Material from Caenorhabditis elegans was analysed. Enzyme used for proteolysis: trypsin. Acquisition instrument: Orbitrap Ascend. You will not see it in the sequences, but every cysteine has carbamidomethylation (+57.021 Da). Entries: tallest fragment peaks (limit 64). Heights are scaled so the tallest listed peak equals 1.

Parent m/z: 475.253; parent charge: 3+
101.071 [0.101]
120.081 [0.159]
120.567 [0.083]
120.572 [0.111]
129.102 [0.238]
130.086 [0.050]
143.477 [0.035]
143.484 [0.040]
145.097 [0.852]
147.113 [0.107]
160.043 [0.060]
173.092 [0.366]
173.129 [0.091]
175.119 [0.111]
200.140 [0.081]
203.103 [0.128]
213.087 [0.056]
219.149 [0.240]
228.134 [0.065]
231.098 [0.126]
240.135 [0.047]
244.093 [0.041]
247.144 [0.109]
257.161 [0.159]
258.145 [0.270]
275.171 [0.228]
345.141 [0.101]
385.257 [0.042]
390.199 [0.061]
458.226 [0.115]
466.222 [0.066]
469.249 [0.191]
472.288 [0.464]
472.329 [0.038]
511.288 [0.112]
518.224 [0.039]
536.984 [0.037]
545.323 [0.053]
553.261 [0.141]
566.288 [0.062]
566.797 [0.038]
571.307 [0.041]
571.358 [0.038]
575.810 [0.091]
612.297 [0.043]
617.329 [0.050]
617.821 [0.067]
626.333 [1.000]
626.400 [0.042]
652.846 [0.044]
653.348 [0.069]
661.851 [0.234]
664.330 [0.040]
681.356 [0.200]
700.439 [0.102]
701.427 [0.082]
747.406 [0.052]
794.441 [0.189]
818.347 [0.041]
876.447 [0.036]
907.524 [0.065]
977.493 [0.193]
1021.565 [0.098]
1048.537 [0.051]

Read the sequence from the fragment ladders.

The neutral mass is 1422.737 Da for the 3+ precursor at m/z 475.253.

y ions read from the C-terminal end; the starting point is water plus a proton (19.018):
y1 147.113: +128.095 = K
y2 275.171: +128.058 = Q
y3 390.199: +115.028 = D
y4 553.261: +163.062 = Y
y5 681.356: +128.095 = K
y6 794.441: +113.085 = L/I
y7 907.524: +113.083 = L/I
y8 1021.565: +114.041 = N
Step from the final y ion to the whole peptide (MH+): 402.18 = an unassigned stretch

These singly charged ions give only part of the sequence: [402.18 Da]NLLKYDQK. Read L as L or I.

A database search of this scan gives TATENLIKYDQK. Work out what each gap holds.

402.18 = TATE (calculated 402.175)
Whole peptide: calculated 1422.735 Da, measured 1422.737.

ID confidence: near certain, 99%
Annotated peaks:
- y_10++, 626.33
- a_2+, 145.10
- b_2+, 173.09
- y_2-NH3+, 258.15
- y_1-H2O+, 129.10
- y_11++, 661.85
- y_2+, 275.17
- y_5+, 681.36
- parent-H2O+++, 469.25
- y_6+, 794.44
- y_2-H2O+, 257.16
- y_4+, 553.26
- TE-CO internal, 203.10
- TE internal, 231.10
- TENL internal, 458.23
- y_8++, 511.29
- y_1+, 147.11
- TEN internal, 345.14
- immonium Q, 101.07
- y_8+, 1021.57
- y_9++, 575.81
- NL-CO internal, 200.14
- y_11-H2O++ isotope, 653.35
- y_10-NH3++, 617.82
- y_7+, 907.52
- NL internal, 228.13
- b_10-H2O++, 566.29
- y_3+, 390.20
- TE-H2O internal, 213.09
- y_10-H2O++, 617.33
- y_1-NH3+, 130.09
- y_11-H2O++, 652.85
- b_6-H2O+, 612.30
- EN internal, 244.09
- y_5-NH3+, 664.33